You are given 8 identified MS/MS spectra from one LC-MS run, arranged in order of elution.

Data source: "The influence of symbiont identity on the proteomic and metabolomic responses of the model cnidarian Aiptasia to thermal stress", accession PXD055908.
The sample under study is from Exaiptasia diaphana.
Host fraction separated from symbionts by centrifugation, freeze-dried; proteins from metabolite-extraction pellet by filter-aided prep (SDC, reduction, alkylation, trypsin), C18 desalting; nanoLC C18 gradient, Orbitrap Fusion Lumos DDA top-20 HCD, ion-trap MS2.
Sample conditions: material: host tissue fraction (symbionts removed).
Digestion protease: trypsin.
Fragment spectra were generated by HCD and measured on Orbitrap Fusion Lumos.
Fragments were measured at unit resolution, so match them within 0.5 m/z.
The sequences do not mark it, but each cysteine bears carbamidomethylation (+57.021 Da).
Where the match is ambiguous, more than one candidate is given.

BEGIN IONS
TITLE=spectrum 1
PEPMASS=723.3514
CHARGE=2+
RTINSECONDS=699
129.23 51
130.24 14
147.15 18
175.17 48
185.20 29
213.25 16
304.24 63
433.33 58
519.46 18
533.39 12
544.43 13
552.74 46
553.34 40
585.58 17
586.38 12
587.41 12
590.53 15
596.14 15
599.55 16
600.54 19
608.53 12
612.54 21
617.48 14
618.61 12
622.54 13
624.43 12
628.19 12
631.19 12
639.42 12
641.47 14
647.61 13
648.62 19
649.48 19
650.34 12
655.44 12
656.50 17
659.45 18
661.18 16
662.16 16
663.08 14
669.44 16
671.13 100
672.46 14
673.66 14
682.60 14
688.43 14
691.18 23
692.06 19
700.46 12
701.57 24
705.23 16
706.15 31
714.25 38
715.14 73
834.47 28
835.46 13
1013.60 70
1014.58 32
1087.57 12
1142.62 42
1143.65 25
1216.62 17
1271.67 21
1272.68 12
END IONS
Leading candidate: VLENRGQTDEER
Estimated probability: 98%
PTMs: none
Elemental formula: C57H96N20O24
Annotated peaks: y1 (175.17), a2 (185.20), b2 (213.25), y2 (304.24), y3 (433.33), y9^2 (552.74), b5 (612.54), y10^2 (617.48), a6 (641.47), y5 (649.48), b6 (669.44), precursor-18^2 (714.25), y7 (834.47), y7 iso1 (835.46), b9 (1013.60), b9 iso1 (1014.58), y9-17 (1087.57), b10 (1142.62), b10 iso1 (1143.65), y10-17 (1216.62), b11 (1271.67), b11 iso1 (1272.68)

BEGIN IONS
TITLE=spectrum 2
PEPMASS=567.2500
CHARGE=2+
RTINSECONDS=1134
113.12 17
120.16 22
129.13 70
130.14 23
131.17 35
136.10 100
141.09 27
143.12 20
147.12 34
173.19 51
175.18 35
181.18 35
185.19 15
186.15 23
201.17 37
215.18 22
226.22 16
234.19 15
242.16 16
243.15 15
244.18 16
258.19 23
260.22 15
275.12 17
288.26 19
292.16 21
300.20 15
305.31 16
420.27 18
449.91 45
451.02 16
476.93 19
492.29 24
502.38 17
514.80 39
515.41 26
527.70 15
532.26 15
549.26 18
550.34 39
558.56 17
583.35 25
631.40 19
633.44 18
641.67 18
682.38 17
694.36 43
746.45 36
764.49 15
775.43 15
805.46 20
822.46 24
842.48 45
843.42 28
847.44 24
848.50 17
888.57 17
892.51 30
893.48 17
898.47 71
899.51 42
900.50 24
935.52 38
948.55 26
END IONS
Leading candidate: YQCVYDASK
Estimated probability: 99%
PTMs: only the fixed ones
Elemental formula: C49H72N12O17S
Annotated peaks: y1-18 (129.13), y1 (147.12), y2 (234.19), b2-17 (275.12), y3-17 (288.26), b2 (292.16), y3 (305.31), y4 (420.27), precursor-18^2 (558.56), y5 (583.35), y6 (682.38), y7 (842.48), y7 iso1 (843.42)

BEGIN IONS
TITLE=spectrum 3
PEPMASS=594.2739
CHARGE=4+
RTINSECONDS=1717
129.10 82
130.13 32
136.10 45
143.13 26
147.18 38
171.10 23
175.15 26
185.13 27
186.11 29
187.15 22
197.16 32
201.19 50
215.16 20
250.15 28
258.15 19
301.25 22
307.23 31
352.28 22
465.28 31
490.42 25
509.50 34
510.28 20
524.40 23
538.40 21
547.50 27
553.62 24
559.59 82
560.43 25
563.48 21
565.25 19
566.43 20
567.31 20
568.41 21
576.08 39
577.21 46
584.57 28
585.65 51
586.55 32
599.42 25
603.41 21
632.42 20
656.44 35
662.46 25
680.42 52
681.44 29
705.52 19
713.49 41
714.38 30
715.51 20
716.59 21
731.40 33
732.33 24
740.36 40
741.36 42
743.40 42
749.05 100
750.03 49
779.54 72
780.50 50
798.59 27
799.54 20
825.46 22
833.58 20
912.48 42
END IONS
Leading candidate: TLHITNVVANDDSNHGSYECK
Estimated probability: 99%
PTMs: only the fixed ones
Elemental formula: C98H152N30O37S
Annotated peaks: imm(Y) (136.10), y1 (147.18), b2-18 (197.16), b2 (215.16), y2 (307.23), b3 (352.28), b4 (465.28), a5 (538.40), b5 (566.43), y11^2 (656.44), b6-18 (662.46), b6 (680.42), b6 iso1 (681.44), y12^2 (713.49), y6 (743.40), y13^2 (749.05), b7 (779.54), y14^2 (798.59)

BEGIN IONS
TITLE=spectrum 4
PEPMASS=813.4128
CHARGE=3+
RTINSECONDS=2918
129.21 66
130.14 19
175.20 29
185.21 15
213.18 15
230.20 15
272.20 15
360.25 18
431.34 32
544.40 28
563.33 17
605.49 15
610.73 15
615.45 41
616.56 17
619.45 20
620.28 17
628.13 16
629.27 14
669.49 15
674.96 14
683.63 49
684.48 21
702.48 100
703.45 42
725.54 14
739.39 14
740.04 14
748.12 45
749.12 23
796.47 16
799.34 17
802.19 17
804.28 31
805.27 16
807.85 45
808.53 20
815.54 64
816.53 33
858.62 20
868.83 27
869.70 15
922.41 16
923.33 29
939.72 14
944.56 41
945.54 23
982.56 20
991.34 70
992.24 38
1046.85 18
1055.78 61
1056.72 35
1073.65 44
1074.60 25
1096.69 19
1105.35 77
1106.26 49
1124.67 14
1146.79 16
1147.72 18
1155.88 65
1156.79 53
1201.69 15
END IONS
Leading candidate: KTVEHERDELQEELSALAGQR
Estimated probability: 99%
PTMs: none
Elemental formula: C101H168N32O38
Annotated peaks: y1 (175.20), b2-17 (213.18), b2 (230.20), y3 (360.25), y4 (431.34), y5 (544.40), y6 (615.45), y6 iso1 (616.56), b10^2 (619.45), b11^2 (683.63), y7 (702.48), y7 iso1 (703.45), b12^2 (748.12), precursor-18^3 (807.85), y8 (815.54), y8 iso1 (816.53), y16^2 (922.41), y9 (944.56), y9 iso1 (945.54), y17^2 (991.34), y18^2 (1055.78), y10 (1073.65), y10 iso1 (1074.60), y19^2 (1105.35), b9 (1124.67), y20-18^2 (1146.79), y20^2 (1155.88), y11 (1201.69)

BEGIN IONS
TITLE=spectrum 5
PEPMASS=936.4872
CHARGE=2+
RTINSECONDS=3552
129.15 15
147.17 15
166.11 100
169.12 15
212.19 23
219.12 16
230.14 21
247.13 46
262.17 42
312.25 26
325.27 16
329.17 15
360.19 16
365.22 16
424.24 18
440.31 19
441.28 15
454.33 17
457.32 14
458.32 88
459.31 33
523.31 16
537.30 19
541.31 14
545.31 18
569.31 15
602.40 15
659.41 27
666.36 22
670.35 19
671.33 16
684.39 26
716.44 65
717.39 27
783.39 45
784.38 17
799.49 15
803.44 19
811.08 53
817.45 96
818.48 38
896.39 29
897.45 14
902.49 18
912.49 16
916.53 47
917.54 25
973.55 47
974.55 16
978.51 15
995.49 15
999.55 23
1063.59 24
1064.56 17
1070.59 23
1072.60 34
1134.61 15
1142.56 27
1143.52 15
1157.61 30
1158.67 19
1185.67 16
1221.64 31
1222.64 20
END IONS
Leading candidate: QSLQTELVAVNNELADK
Estimated probability: 99%
PTMs: none
Elemental formula: C79H134N22O30
Annotated peaks: y1-18 (129.15), y1 (147.17), y2 (262.17), b3-17 (312.25), b3 (329.17), b4-17 (440.31), b4 (457.32), b5-17 (541.31), a6 (659.41), b6-17 (670.35), b7-17 (783.39), b7-17 iso1 (784.38), y7 (803.44), y8 (902.49), y9 (973.55), y9 iso1 (974.55), y10 (1072.60), y11 (1185.67)

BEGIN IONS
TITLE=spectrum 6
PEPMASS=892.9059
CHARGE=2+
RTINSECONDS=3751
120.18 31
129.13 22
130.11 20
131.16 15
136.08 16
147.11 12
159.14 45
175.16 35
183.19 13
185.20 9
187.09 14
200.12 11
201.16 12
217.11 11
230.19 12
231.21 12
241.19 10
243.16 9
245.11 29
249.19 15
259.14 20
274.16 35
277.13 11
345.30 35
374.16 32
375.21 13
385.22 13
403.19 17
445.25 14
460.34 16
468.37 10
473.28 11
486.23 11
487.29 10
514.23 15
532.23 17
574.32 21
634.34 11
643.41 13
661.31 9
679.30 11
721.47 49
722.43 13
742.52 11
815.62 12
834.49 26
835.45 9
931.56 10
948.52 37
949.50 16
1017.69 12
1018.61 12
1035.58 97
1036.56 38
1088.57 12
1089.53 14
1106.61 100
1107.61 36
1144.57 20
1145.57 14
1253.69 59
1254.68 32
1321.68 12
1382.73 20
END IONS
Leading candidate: SADEEFASNLFNDAVR
Estimated probability: 99%
PTMs: none
Elemental formula: C76H113N21O29
Annotated peaks: imm(F) (120.18), b2 (159.14), y1 (175.16), b3 or y2 (274.16), y3 (345.30), b4-18 (385.22), b4 (403.19), y4 (460.34), b5-18 (514.23), b5 (532.23), y5 (574.32), b6-18 (661.31), b6 (679.30), y6 (721.47), y6 iso1 (722.43), y7 (834.49), y7 iso1 (835.45), y8 (948.52), y8 iso1 (949.50), y9 (1035.58), y9 iso1 (1036.56), y10-18 (1088.57), y10-17 (1089.53), y10 (1106.61), y10 iso1 (1107.61), y11 (1253.69), y11 iso1 (1254.68), y12 (1382.73)

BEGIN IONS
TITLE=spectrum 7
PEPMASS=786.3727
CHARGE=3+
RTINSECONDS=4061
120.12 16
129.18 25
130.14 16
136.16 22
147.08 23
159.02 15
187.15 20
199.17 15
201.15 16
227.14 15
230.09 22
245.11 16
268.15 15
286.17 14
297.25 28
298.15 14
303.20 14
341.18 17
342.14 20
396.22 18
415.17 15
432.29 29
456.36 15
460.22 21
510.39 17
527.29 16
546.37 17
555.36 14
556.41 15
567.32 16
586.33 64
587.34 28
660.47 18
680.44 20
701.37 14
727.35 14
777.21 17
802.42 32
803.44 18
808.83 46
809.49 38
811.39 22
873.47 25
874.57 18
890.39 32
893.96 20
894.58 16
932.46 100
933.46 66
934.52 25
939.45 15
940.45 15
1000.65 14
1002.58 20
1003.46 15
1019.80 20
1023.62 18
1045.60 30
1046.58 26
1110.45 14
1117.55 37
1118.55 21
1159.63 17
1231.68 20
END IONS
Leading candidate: DNISHIMQTSLDEATDPWGVK
Estimated probability: 99%
PTMs: none
Elemental formula: C101H157N27O36S
Annotated peaks: y1 (147.08), imm(W) (159.02), b2 (230.09), y4^2 (245.11), y3-17 (286.17), y3 (303.20), b10-18^2 (555.36), b5 (567.32), y5 (586.33), y5 iso1 (587.34), b6 (680.44), y6 (701.37), y7 (802.42), y7 iso1 (803.44), b7 (811.39), y8 (873.47), y8 iso1 (874.57), b8 (939.45), y9 (1002.58), y9 iso1 (1003.46), y10 (1117.55), y10 iso1 (1118.55)

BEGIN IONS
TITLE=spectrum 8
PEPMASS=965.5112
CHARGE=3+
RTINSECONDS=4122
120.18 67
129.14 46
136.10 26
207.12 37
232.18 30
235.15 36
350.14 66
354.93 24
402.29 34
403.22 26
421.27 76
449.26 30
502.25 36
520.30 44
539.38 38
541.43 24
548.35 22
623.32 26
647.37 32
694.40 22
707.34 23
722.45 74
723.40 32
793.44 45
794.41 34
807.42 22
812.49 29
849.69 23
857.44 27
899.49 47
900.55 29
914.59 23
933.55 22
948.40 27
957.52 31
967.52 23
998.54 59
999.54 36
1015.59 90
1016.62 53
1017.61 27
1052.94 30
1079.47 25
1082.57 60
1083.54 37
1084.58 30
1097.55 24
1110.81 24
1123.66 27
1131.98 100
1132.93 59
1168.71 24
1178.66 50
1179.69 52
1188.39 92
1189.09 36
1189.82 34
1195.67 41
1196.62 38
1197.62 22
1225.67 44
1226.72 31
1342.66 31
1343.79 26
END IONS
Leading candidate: SFDAVIGEQIKDTLAKYPENILSSQK
Estimated probability: 90%
PTMs: none
Elemental formula: C129H208N32O43
Annotated peaks: imm(F) (120.18), y1-18 (129.14), imm(Y) (136.10), a2 (207.12), b2 (235.15), b3 (350.14), b4 (421.27), y4 (449.26), b5-18 (502.25), b5 (520.30), y9 (1015.59), y9 iso1 (1016.62), b20^2 (1110.81), y20^2 (1131.98), y10 (1178.66), y21^2 (1188.39)